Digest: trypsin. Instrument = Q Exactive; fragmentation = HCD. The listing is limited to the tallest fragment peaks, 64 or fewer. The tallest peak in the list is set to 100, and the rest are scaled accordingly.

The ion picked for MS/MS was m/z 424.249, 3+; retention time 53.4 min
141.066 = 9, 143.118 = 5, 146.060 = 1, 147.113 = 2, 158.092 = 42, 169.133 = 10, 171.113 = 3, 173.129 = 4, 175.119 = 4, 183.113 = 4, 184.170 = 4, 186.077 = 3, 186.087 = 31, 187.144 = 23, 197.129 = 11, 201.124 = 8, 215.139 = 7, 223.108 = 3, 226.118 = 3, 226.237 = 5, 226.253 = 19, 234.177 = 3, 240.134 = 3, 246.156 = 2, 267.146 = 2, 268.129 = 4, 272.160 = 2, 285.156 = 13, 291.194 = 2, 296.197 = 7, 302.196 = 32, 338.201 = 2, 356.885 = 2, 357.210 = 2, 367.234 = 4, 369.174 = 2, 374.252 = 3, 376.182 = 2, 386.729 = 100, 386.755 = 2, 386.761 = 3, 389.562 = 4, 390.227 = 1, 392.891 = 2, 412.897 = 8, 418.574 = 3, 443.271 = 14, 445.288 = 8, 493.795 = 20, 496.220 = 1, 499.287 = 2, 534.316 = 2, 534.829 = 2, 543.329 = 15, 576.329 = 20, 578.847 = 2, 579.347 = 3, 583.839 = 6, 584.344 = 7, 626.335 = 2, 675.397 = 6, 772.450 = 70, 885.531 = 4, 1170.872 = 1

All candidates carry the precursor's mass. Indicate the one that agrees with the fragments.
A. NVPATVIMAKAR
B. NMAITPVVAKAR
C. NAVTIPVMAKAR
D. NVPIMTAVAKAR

Best fit: C
The b and y ions that match come to 6 for A, 5 for B, 17 for C and 5 for D.

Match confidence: very high
Explained peaks: 143.118 -> int(AV-CO), 158.092 -> a2, 169.133 -> int(PV-CO), 171.113 -> int(AV), 173.129 -> int(VT-CO), 175.119 -> y1, 183.113 -> int(VT-H2O), 186.087 -> b2, 187.144 -> int(TI-CO), 197.129 -> int(PV), 201.124 -> int(VT), 215.139 -> int(TI), 246.156 -> y2, 267.146 -> b3-H2O, 268.129 -> b3-NH3, 272.160 -> int(AVT), 285.156 -> b3, 338.201 -> y6(2+), 369.174 -> b4-NH3, 374.252 -> y3, 386.729 -> y7(2+), 418.574 -> parent-NH3(3+), 443.271 -> y8(2+), 445.288 -> y4, 493.795 -> y9(2+), 499.287 -> b5, 543.329 -> y10(2+), 576.329 -> y5, 578.847 -> y11(2+), 675.397 -> y6, 772.450 -> y7, 885.531 -> y8